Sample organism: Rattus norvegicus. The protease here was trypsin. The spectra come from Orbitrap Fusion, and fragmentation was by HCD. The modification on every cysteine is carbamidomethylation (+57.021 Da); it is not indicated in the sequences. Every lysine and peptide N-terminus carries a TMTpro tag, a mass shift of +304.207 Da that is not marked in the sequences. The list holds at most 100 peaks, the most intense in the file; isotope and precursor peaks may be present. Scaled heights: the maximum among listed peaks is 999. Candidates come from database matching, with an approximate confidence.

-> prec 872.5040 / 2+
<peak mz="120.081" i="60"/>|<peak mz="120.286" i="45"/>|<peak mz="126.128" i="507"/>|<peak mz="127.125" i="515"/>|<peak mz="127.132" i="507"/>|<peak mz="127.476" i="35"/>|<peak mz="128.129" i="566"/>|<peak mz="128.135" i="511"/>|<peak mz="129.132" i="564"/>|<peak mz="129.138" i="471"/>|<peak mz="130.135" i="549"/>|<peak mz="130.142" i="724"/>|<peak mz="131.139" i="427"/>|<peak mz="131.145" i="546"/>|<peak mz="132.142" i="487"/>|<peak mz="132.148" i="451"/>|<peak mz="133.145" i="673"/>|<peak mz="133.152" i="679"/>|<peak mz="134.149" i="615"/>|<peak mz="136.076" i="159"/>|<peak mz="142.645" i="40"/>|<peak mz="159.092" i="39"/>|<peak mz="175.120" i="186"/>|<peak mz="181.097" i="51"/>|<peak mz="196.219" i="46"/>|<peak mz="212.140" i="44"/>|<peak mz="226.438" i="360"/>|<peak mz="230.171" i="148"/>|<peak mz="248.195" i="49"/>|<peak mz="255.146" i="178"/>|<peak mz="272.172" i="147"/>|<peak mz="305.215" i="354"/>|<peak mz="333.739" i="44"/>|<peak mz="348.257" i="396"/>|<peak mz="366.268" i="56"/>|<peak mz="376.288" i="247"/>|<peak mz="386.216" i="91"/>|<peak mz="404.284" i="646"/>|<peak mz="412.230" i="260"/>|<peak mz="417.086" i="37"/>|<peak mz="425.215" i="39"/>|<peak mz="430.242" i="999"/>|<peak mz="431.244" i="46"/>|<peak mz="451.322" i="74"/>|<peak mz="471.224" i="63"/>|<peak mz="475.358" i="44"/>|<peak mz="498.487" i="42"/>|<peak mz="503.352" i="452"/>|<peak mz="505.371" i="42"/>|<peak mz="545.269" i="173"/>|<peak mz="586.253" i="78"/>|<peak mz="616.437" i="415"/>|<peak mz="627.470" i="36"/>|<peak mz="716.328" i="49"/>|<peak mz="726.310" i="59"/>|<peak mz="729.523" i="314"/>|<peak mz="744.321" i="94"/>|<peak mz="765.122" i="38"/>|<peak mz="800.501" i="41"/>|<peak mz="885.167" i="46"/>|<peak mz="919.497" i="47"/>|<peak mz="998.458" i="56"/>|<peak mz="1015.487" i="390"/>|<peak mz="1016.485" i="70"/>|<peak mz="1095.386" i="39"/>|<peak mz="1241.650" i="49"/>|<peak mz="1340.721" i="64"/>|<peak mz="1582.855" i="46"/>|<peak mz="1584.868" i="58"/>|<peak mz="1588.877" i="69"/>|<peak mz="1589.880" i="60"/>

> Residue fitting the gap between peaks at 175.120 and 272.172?
A gap of 97.052 fits proline (P), residue mass 97.053.

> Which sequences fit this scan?
VVIIPPFEDGTPR [confident]

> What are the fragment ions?
120.08 imm(F) | 126.13 reporter | 127.13 reporter | 127.13 reporter | 128.13 reporter | 128.14 reporter | 129.13 reporter | 129.14 reporter | 130.14 reporter | 130.14 reporter | 131.14 reporter | 131.15 reporter | 132.14 reporter | 132.15 reporter | 133.15 reporter | 133.15 reporter | 134.15 reporter | 175.12 y1 | 255.15 y2-NH3 | 272.17 y2 | 305.22 tag ion | 376.29 a1 | 404.28 b1 | 412.23 y4-H2O | 430.24 y4 | 431.24 y4 13C | 471.22 PPFE internal | 475.36 a2 | 503.35 b2 | 545.27 y5 | 586.25 PPFED internal | 616.44 b3 | 729.52 b4 | 998.46 y9-NH3 | 1015.49 y9 | 1016.49 y9 13C | 1241.65 y11 | 1340.72 y12

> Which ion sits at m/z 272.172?
That peak, m/z 272.172, is y2: the last 2 residues (PR), charge 1+.